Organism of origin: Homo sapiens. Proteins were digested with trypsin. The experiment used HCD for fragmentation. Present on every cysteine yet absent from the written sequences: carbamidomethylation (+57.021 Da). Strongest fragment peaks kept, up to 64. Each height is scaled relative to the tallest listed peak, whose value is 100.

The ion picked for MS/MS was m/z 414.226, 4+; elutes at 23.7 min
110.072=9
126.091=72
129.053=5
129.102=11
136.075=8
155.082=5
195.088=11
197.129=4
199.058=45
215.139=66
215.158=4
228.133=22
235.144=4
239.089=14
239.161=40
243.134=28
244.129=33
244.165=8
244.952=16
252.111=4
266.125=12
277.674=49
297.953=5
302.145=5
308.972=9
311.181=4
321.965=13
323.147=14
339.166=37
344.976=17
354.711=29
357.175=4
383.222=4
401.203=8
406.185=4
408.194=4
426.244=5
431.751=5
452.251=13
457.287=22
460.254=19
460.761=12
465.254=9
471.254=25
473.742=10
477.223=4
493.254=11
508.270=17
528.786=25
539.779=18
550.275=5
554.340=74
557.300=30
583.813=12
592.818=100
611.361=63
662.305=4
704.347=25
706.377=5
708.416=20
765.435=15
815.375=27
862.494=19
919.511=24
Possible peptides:
#1 [Acetyl]-LEGKAGHGPGPGPGRPK 0.70
#2 LEGK[Acetyl]AGHGPGPGPGRPK 0.25
Same sequence; the site is what is uncertain.
Precursor neutral mass: 1652.875 Da
Fragment matches (top candidate): 110.07 [immonium H], 129.10 [y1-H2O], 155.08 [internal-GP], 195.09 [internal-GH], 244.17 [y2], 252.11 [internal-GHG], 266.13 [internal-AGH], 277.67 [y5²⁺], 311.18 [internal-PGR], 323.15 [internal-AGHG], 354.71 [y7²⁺], 383.22 [y8²⁺], 431.75 [y9²⁺], 452.25 [b4-H2O], 457.29 [y4], 460.25 [y10²⁺], 465.25 [internal-PGPGR], 473.74 [b10²⁺], 528.79 [y11²⁺], 554.34 [y5], 557.30 [y12²⁺], 592.82 [y13²⁺], 611.36 [y6], 708.42 [y7], 765.44 [y8], 862.49 [y9], 919.51 [y10]